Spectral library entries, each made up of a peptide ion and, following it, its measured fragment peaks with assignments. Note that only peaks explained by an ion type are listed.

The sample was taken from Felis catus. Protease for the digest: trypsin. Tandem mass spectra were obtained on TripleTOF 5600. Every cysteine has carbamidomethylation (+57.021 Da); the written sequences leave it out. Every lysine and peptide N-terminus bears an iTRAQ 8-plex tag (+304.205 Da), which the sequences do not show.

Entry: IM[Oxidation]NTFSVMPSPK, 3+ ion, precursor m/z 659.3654
305.211 = 63.5 (intact tag)
390.298 = 14.8 (a1)
418.298 = 68.0 (b1)
451.319 = 86.5 (y1)
548.367 = 100.0 (y2)
565.339 = 31.4 (b2)
732.460 = 26.4 (y4)
762.401 = 17.8 (b4-H2O)
780.430 = 18.5 (b4)
863.495 = 19.1 (y5)
996.531 = 25.6 (b6-H2O)
1031.598 = 13.4 (y7-H2O)
Confidence: 0.99

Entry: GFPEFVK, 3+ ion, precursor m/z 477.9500
305.209 = 18.8 (intact tag)
362.229 = 78.4 (b1)
451.312 = 100.0 (y1)
481.302 = 45.7 (a2)
509.291 = 85.7 (b2)
550.379 = 20.5 (y2)
697.454 = 6.8 (y3)
882.458 = 5.2 (b5)
Confidence: 0.98

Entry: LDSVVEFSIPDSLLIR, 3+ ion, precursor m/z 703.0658
173.129 = 3.5 (internal-SI-CO)
175.119 = 14.5 (y1)
185.092 = 3.5 (internal-PD-CO)
201.122 = 5.3 (internal-SI)
213.085 = 7.4 (internal-PD)
229.119 = 7.2 (internal-VE)
271.176 = 4.4 (y2-NH3)
282.109 = 3.7 (internal-PDS-H2O)
288.202 = 3.6 (y2)
300.118 = 13.8 (internal-PDS)
305.211 = 5.3 (intact tag)
401.282 = 3.6 (y3)
407.243 = 3.2 (y7++)
413.204 = 9.3 (internal-SIPD)
418.290 = 15.7 (b1)
526.282 = 6.4 (internal-PDSLL)
533.317 = 22.6 (b2)
601.404 = 46.2 (y5)
620.350 = 35.4 (b3)
691.423 = 7.4 (a4)
701.414 = 15.1 (b4-H2O)
716.444 = 5.8 (y6)
719.424 = 40.4 (b4)
796.450 = 3.5 (y7-NH3)
813.478 = 100.0 (y7)
818.490 = 20.0 (b5)
926.583 = 4.9 (y8)
947.548 = 16.2 (b6)
1013.598 = 5.4 (y9)
1163.623 = 13.5 (b8-H2O)
Confidence: 0.99

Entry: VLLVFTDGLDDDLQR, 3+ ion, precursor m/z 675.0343
158.093 = 13.6 (y1-NH3)
175.119 = 100.0 (y1)
274.103 = 24.6 (internal-TDG)
305.209 = 39.1 (intact tag)
387.182 = 11.7 (internal-TDGL)
404.278 = 59.2 (b1)
416.268 = 14.5 (y3)
517.363 = 74.7 (b2)
531.289 = 16.1 (y4)
630.442 = 59.3 (b3)
646.309 = 16.7 (y5)
729.513 = 32.2 (b4)
761.356 = 25.8 (y6)
931.440 = 30.3 (y8)
Confidence: 0.99